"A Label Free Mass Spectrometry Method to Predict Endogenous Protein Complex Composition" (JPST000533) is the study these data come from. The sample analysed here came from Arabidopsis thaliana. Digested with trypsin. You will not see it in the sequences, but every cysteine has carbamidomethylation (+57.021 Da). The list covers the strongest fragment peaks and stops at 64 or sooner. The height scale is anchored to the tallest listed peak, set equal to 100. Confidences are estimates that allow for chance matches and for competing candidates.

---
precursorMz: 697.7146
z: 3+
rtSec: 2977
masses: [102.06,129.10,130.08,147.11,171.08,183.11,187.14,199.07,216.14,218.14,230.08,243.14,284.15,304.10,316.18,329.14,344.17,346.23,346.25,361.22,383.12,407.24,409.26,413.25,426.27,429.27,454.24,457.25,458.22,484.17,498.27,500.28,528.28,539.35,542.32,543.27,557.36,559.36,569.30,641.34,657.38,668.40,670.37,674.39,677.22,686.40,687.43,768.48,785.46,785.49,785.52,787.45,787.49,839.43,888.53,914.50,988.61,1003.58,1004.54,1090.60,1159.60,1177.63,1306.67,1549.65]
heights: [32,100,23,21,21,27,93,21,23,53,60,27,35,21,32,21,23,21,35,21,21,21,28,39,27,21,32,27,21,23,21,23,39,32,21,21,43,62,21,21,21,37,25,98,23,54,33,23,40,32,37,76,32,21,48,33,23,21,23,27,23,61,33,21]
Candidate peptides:
1) KTITLEVESSDTIDNVKAK - 99%
Formula: C89H155N23O34
Calculated mass: 2090.1107 Da
Error: +5.4 ppm
Matched intensity: 35%
Bonds covered: 10 of 18
Measured neutral mass: 2090.122 Da
Order not fixed by the main ion series: K1-L5, S9-D11, N15-V16, K17-A18
Peak identities: y6 at 674.39, y7 at 787.45, y5 at 559.36, y11 at 1177.63, b6 at 686.40, y8 at 888.53, b5 at 557.36, b6-H2O at 668.40, y3 at 346.25, y12 at 1306.67, imm. E at 102.06, b5-H2O at 539.35, b7 at 785.49, b4-H2O at 426.27, y11-H2O at 1159.60, int(TITL) at 429.27, y1 at 147.11, y5-NH3 at 542.32